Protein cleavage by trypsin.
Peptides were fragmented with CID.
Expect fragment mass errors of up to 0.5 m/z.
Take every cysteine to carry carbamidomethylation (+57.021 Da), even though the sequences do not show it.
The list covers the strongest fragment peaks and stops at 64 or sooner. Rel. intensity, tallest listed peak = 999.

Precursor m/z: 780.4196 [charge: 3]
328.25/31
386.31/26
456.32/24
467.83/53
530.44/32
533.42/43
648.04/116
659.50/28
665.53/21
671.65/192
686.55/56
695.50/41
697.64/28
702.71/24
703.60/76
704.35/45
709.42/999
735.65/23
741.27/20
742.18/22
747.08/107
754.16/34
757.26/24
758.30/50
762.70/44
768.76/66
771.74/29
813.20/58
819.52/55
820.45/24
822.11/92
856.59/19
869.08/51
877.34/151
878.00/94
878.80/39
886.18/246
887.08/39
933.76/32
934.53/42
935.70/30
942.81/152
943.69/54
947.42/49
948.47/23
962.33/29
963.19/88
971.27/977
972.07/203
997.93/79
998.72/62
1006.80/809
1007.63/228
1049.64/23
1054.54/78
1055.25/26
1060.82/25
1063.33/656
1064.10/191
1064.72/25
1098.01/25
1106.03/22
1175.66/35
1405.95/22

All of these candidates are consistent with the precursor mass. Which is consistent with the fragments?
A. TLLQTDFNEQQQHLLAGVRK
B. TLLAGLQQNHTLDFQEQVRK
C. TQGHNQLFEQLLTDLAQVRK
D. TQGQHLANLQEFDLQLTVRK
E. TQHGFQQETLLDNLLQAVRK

TLLAGLQQNHTLDFQEQVRK, listed as B. Number of matched b and y ions: 9 for A, 17 for B, 3 for C, 4 for D and 4 for E.

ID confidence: 0.99
Assigned peaks: 328.25 -> b3+ | 456.32 -> b5+ | 648.04 -> y16+++ | 659.50 -> y5+ | 671.65 -> y17+++ | 709.42 -> y18+++ | 747.08 -> y19+++ | 822.11 -> y13++ | 877.34 -> y14-H2O++ or y14-NH3++ | 886.18 -> y14++ | 934.53 -> y7+ | 935.70 -> y7+ M+1 | 942.81 -> y15++ | 971.27 -> y16++ | 1006.80 -> y17++ | 1049.64 -> y8+ | 1063.33 -> y18++